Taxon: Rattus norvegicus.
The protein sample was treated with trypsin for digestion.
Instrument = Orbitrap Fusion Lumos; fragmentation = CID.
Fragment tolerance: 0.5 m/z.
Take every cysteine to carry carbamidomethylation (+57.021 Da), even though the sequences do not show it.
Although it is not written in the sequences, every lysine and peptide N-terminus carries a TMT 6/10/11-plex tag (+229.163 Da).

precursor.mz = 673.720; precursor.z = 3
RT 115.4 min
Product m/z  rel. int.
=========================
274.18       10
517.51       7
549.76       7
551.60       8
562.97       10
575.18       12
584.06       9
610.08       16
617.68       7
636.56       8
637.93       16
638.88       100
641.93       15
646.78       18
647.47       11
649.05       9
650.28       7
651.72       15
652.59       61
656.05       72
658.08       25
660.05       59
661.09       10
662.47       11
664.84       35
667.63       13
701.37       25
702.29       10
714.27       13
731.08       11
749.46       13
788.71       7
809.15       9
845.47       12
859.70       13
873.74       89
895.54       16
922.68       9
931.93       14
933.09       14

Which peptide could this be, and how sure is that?
TIQEVAPRPIGPQEVR
Match confidence: 0.99

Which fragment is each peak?
274.18 y2 +VR | 895.54 y8 | 575.18 y10^2 +PR | 660.05 y12^2 +VA | 788.71 y14^2 +QE | 845.47 y15^2 +I | 701.37 b4 | 562.97 b8^2 | 809.15 b13^2 | 873.74 b14^2 +E | 517.51 y9-H2O^2 | 702.29 b4 13C

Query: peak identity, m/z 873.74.
m/z 873.74 is identified as b14^2, representing the first 14 residues (TIQEVAPRPIGPQE), charge 2+.

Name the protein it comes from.
Quinone oxidoreductase-like protein 2 (B0BNC9), residues 40 to 55 (other genes whose proteins hold it: 1).

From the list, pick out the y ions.
y2, y8, y10, y12, y14 and y15.